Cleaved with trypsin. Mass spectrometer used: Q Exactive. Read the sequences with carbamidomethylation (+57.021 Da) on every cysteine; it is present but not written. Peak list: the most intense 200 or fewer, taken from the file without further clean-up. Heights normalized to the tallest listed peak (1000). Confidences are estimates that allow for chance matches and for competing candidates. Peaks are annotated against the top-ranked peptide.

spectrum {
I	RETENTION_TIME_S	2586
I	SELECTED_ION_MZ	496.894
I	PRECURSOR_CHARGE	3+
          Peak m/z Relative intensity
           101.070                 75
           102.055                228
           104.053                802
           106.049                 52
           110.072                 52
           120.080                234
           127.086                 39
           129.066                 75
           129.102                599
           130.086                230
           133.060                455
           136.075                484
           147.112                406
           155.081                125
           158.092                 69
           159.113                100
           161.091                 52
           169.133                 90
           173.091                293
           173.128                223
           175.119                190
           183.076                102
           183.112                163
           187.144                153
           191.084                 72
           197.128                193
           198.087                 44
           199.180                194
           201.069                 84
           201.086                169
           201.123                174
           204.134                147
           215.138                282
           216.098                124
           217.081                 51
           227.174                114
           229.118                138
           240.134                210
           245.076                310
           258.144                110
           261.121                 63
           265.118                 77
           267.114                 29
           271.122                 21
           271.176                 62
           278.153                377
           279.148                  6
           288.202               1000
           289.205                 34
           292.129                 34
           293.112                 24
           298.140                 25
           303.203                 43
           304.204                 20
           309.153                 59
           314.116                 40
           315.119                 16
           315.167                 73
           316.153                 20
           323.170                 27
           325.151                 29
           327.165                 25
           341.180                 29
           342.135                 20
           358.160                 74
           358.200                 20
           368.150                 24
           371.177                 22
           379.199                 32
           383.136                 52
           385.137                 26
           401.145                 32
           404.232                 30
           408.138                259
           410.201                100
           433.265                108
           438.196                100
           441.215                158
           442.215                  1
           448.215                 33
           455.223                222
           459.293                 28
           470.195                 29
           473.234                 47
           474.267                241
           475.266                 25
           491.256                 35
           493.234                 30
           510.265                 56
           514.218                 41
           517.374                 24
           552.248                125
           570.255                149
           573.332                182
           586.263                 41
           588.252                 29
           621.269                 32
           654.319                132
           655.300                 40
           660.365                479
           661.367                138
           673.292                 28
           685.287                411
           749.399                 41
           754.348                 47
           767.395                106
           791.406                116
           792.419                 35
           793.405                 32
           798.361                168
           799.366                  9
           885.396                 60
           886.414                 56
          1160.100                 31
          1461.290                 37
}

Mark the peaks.
102.055 → a1
104.053 → imm. M
129.102 → y1-H2O
130.086 → y1-NH3
136.075 → imm. Y
147.112 → y1
240.134 → b2-H2O
258.144 → b2
278.153 → y2
341.180 → b3-H2O
358.160 → internal LDE
408.138 → internal DEY
441.215 → y3
442.215 → y3 iso1
455.223 → b4-H2O
473.234 → b4
552.248 → y4-H2O
570.255 → y4
586.263 → b5-H2O
673.292 → b6-H2O
685.287 → y5
798.361 → y6
799.366 → y6 iso1
885.396 → y7

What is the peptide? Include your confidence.
EKTNMSLDEYMK (confidence 0.99)

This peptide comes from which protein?
PpiC domain-containing protein (HMPREF9195_00652, A0AA87NS34, Treponema medium), residues 120 to 131.